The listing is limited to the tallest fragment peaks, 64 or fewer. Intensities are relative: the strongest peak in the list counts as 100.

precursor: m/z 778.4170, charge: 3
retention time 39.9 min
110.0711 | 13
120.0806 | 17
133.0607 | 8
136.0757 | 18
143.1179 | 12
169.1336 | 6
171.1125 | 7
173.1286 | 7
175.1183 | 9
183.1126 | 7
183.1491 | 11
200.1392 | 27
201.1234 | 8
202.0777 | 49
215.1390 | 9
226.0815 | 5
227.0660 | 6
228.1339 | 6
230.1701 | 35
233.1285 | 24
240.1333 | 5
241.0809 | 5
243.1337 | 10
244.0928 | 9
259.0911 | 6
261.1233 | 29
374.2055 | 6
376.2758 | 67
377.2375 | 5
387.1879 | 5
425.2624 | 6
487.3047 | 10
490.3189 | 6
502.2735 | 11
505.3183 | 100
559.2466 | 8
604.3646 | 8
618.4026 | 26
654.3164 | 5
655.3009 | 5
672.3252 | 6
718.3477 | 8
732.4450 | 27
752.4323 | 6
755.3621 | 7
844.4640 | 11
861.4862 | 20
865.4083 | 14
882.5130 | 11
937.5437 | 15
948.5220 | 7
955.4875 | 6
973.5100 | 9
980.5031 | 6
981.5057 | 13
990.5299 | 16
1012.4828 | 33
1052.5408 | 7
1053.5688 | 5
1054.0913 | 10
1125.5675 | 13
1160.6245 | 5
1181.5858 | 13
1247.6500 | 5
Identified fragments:
- 376.2758: y1
- 505.3183: y2
- 618.4026: y3
- 732.4450: y4
- 861.4862: y5
- 990.5299: y6
- 559.2466: b5
- 672.3252: b6
- 487.3047: y2-H2O
- 844.4640: y5-NH3
- 654.3164: b6-H2O
- 655.3009: b6-NH3
- 755.3621: b7-H2O
- 955.4875: b9-H2O
- 387.1879: internal SGLE
- 230.1701: whole tag
Match: TTNNQLTISLSGLEENIEK(+229.16)
Assignment confidence: 0.99
Modifications: a TMT 6/10/11-plex tag on K19; Theoretical neutral mass: 2332.2325 Da; Precursor error: -1.4 ppm; Cleavages seen: 8 of 18; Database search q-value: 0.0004; Protein match: Insulinase family protein (EU348_11810, A0A411DN86); Order not shown by the fragments: T1-Q5, T7-L13

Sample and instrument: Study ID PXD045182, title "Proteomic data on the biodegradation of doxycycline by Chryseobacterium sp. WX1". The specimen is from Chryseobacterium sp. P567. Sample details: strain: WX1; material: cells; time: 24 h; medium: doxycycline degradation medium. The protease here was trypsin. Spectra were recorded on Orbitrap Exploris 480 using HCD fragmentation.